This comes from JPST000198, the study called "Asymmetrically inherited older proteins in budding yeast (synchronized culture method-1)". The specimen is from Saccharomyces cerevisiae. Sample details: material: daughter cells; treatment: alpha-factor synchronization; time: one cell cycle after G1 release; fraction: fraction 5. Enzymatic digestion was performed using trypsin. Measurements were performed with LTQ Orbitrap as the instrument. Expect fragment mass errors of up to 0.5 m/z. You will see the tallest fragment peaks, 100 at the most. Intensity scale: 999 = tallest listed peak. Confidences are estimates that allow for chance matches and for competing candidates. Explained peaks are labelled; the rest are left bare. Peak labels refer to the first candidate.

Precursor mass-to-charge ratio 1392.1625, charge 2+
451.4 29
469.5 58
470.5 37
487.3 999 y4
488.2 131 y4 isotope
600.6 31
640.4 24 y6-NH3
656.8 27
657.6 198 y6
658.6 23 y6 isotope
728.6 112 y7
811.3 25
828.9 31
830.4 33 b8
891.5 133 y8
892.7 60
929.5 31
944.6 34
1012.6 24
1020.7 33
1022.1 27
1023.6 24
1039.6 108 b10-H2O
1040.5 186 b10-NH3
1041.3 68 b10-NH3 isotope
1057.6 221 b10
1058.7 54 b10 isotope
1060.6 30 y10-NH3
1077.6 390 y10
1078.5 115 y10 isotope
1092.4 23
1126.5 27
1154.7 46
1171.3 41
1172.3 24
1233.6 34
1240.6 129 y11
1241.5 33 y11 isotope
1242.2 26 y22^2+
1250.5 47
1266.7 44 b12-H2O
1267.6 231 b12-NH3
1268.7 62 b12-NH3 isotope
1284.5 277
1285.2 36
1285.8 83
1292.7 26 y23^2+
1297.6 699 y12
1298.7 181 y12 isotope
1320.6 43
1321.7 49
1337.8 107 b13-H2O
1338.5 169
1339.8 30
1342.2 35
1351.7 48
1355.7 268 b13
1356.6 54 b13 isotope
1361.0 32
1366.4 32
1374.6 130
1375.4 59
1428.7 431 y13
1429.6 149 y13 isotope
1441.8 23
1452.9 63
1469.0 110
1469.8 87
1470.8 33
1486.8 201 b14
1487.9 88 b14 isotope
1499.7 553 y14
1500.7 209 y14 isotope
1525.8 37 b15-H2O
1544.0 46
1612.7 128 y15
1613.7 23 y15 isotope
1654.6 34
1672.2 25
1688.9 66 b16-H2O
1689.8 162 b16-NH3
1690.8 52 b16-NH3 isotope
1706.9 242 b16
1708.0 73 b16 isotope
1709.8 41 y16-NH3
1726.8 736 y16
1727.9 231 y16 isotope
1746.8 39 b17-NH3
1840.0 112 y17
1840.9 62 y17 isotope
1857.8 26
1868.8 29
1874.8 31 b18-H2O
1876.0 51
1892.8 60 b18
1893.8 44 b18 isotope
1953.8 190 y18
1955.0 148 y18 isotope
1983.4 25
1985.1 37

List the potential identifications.
1. GAATQC[Carbamidomethyl]LQNINLAMGYGEYAGIPENK, 99%

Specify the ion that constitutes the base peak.
The signal at m/z 487.3 corresponds to y4, namely the last 4 residues (PENK), charge 1+.

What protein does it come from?
Protein ARG5,6, mitochondrial (ARG5,6, Q01217), residues 834 to 859.

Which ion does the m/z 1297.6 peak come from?
Identity of m/z 1297.6: y12 - the last 12 residues (GYGEYAGIPENK), charge 1+.

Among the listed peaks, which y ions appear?
y4, y6, y7, y8, y10, y11, y12, y13, y14, y15, y16, y17, y18, y22 and y23.